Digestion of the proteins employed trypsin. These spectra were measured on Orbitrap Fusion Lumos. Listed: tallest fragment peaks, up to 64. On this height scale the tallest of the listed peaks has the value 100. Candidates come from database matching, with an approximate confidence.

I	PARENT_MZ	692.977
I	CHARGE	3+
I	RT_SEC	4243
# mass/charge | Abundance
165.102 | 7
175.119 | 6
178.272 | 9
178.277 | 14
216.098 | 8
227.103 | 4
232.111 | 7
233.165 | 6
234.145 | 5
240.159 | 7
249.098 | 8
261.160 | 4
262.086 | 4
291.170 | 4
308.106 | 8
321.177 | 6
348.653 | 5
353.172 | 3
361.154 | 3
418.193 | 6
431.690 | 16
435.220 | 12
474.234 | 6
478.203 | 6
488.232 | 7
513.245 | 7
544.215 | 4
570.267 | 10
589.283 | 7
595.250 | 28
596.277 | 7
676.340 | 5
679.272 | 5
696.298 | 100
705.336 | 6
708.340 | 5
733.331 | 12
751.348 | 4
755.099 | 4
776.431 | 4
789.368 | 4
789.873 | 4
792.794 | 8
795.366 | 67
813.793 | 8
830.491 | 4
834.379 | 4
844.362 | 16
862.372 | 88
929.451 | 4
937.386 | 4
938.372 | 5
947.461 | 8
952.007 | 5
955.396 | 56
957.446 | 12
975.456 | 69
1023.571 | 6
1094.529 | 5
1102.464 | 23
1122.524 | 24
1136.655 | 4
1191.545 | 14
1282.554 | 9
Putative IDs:
1. [Acetyl]-LYGHGYEIFC[Carbamidomethyl]VTC[Carbamidomethyl]NSSK (60%)
2. another sequence or form (40%)
Peaks accounted for: 696.298: y6 | 862.372: b7 | 975.456: b8 | 795.366: y7 | 955.396: y8 | 595.250: y5 | 1122.524: b9 | 1102.464: y9 | 844.362: b7-H2O | 431.690: b7^2 | 435.220: y4 | 733.331: b6 | 957.446: b8-H2O | 570.267: b5 | 1282.554: b10 | 947.461: a8 | 308.106: int. FC[Carbamidomethyl] | 488.232: b8^2 | 513.245: b4 | 705.336: a6 | 478.203: y8^2 | 418.193: y4-NH3 | 321.177: y3 | 233.165: int. IF-CO | 938.372: y8-NH3 | 234.145: y2 | 1094.529: a9 | 348.653: y6^2 | 679.272: y6-NH3 | 937.386: y8-H2O | 834.379: a7 | 291.170: a2 | 262.086: int. TC[Carbamidomethyl] | 261.160: int. IF | 361.154: int. C[Carbamidomethyl]VT